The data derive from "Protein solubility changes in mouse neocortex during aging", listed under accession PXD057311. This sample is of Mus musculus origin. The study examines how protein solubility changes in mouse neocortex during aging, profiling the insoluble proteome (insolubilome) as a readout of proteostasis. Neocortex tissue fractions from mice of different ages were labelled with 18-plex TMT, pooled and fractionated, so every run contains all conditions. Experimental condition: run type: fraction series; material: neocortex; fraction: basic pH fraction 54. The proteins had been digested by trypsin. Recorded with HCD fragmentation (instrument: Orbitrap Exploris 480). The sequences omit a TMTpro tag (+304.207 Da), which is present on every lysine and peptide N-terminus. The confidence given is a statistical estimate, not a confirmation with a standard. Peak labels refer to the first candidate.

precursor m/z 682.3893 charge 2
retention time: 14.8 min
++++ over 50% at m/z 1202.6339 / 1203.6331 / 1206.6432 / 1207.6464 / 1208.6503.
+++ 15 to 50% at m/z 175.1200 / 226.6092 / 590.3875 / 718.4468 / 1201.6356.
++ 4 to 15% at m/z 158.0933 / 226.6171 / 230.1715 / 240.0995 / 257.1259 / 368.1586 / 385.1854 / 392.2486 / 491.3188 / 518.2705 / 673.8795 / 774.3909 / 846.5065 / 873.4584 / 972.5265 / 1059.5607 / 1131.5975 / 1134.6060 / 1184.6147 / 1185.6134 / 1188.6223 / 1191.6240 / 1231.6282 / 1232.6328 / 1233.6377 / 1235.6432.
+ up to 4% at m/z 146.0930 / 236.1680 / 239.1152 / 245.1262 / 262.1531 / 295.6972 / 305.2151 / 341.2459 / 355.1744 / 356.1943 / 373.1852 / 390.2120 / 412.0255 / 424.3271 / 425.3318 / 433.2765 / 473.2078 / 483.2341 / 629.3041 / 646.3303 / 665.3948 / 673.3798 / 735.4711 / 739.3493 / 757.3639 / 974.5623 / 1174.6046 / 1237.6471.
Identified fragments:
- y1-NH3, 158.09
- y1, 175.12
- y2-NH3, 245.13
- y2, 262.15
- cleaved tag, 305.22
- internal VQQ, 356.19
- y3-NH3, 373.19
- internal QQQ, 385.19
- y3, 390.21
- b1, 392.25
- b2, 491.32
- y4, 518.27
- b3, 590.39
- y5-NH3, 629.30
- y5, 646.33
- prec-H2O²⁺, 673.38
- prec-NH3²⁺, 673.88
- b4, 718.45
- y6-NH3, 757.36
- y6, 774.39
- b5, 846.51
- y7, 873.46
- y8, 972.53
- b6, 974.56
Candidate: SVVQQQQSR [99%]
PTMs: only the fixed ones | Formula: C50[13C]7H99N17[15N]2O19 | Theoretical neutral mass: 1362.7540 Da | Intensity explained: 23% | Backbone bonds with an ion: 8 of 8 | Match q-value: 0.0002 | Taxon: Mus musculus | Neutral mass: 1362.764 Da